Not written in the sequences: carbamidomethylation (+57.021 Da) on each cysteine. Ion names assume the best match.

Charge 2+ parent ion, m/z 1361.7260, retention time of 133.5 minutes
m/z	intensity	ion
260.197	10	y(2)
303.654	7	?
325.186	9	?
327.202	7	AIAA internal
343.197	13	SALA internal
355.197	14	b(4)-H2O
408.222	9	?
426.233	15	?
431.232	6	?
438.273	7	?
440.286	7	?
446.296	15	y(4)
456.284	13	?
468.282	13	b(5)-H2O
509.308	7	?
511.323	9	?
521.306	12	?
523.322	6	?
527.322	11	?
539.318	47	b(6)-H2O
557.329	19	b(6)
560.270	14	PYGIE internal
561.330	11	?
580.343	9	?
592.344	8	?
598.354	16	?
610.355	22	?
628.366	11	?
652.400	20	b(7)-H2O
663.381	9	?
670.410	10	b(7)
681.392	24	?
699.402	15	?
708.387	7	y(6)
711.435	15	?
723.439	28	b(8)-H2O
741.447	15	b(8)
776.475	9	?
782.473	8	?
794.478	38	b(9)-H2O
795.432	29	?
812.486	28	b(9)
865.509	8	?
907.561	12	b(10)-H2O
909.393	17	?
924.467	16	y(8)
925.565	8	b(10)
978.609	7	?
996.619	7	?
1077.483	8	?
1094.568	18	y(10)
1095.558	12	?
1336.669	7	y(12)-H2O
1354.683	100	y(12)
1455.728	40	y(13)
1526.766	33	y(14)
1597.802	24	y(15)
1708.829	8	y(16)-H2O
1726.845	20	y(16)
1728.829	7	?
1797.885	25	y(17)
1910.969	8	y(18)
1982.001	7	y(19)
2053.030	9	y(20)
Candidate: TISALAIAALAEAATPYGIESFDSVLK [very high, 99%]
Molecular formula: C124H200N28O40 | Calculated monoisotopic mass: 2721.4477 Da | Mass error: -3.8 ppm | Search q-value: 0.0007 | Protein: Splicing factor 3B subunit 1 (SF3B1, O75533) | Location: 703-729 | Precursor neutral mass: 2721.437 Da | Residues whose order the peaks leave open: T1-A6, P16-Y17, G18-I19, E20-S21, F22-D23, S24-V25, L26-K27

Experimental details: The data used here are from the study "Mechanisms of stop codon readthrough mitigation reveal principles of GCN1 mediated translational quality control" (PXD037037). The study's record names Caenorhabditis elegans and Homo sapiens. The sample was digested using trypsin. Setup: Q Exactive HF, HCD.